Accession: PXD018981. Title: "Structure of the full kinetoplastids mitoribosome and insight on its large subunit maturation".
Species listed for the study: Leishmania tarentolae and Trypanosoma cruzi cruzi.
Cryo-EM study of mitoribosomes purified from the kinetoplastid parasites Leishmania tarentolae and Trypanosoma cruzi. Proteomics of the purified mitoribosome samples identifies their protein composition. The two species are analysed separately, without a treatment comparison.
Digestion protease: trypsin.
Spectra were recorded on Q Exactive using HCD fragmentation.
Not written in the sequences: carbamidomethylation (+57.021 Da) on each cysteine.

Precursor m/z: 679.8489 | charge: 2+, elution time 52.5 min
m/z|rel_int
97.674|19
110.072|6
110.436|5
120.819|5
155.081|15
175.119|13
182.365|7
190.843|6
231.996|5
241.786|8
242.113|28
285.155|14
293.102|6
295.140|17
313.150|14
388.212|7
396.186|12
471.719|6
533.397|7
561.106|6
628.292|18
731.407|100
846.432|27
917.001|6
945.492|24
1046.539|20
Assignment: PGSATVDPSTATVR (very high)
Elemental formula: C56H95N17O22
Theoretical neutral mass: 1357.6838 Da
Precursor mass error: -0.4 ppm
Matched intensity: 75%
Cleavages seen: 7 of 13
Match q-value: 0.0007
Source protein: Trichohyalin (LtaPh_2210000, A0A640KG94)
Taxon: Leishmania tarentolae
Neutral mass: 1357.683 Da
Explained peaks: 175.12 (y1) | 731.41 (y7) | 846.43 (y8) | 945.49 (y9) | 1046.54 (y10) | 155.08 (b2) | 242.11 (b3) | 313.15 (b4) | 628.29 (b7) | 295.14 (b4-H2O) | 396.19 (b5-H2O) | 285.16 (a4)